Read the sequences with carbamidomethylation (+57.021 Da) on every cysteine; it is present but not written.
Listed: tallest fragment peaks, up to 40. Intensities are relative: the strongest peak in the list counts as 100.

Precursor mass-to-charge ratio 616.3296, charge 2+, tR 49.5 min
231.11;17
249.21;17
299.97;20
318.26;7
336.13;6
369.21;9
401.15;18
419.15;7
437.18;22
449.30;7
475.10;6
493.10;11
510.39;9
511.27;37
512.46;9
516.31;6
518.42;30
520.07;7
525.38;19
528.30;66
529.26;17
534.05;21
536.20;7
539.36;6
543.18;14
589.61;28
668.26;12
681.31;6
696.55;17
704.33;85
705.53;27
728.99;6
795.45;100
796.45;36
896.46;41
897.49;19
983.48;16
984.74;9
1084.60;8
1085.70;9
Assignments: 249.21 y2 +TE; 336.13 y3 +S; 437.18 y4 +T; 536.20 y5 +V; 704.33 y7 +PA; 528.30 b5; 795.45 b8 +PAV; 896.46 b9 +T; 983.48 b10 +S; 1084.60 b11 +T; 231.11 y2-H2O; 318.26 y3-H2O; 419.15 y4-H2O; 510.39 b5-H2O; 511.27 b5-NH3; 512.46 b5-NH3 M+1; 529.26 b5 M+1; 796.45 b8 M+1; 897.49 b9 M+1
Match: KTLGQPAVTSTE [0.99]
PTMs: none
Elemental formula: C52H90N14O20
Calculated monoisotopic mass: 1230.6456 Da
Explained intensity: 65%
Bonds covered: 6 of 11
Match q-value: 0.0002
Protein match: Probable methionine--tRNA ligase, cytoplasmic (rar1, Q9UUF2)
Protein positions: 178-189
Species: Schizosaccharomyces pombe

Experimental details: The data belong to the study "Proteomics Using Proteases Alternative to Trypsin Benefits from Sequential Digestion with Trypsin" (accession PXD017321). In terms of species, the sample is from Schizosaccharomyces pombe OY26. The sample: strain: oy26; material: whole cell lysate; extract: in-gel digest with GluC. The protein sample was treated with Glu-C for digestion. Spectra were recorded on LTQ Orbitrap Elite using CID fragmentation. MS2 resolution: low (0.5 m/z tolerance).